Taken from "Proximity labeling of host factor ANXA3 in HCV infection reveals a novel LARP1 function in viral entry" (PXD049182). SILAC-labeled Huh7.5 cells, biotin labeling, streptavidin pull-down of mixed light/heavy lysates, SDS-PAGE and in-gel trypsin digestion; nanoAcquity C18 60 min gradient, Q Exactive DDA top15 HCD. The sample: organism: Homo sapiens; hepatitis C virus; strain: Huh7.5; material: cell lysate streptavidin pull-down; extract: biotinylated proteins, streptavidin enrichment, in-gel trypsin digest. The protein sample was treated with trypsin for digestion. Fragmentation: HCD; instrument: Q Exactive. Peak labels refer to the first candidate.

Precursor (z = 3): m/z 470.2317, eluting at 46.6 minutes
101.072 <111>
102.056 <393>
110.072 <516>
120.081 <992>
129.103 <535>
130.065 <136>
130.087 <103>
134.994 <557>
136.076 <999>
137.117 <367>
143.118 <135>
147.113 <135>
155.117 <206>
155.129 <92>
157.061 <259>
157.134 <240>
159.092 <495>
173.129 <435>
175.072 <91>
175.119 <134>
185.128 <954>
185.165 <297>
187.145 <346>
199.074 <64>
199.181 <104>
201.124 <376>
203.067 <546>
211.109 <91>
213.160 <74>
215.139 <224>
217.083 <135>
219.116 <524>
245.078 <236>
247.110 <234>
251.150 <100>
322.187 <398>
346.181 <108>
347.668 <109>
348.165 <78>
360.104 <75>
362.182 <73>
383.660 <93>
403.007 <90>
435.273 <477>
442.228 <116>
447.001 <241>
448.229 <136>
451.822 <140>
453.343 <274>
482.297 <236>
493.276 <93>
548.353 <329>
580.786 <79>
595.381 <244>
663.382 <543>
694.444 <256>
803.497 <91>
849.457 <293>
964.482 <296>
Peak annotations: y1 (185.128); y2 (322.187); y3 (435.273); y4 (548.353); y5 (663.382); y6 (849.457); y7 (964.482); b2 (201.124); a2 (173.129); int(DED) (360.104); E immonium (102.056); H immonium (110.072); W immonium (159.092)
Top candidate: ISDEDWDIIHR(+10)
ID confidence: very high
Molecular formula: C55[13C]6H91N13[15N]4O21; Error: +5.3 ppm; Share of listed intensity explained: 35%; Backbone bonds with an ion: 8 of 10; Protein: Peroxisomal multifunctional enzyme type 2 (HSD17B4, P51659); Protein positions: 111-121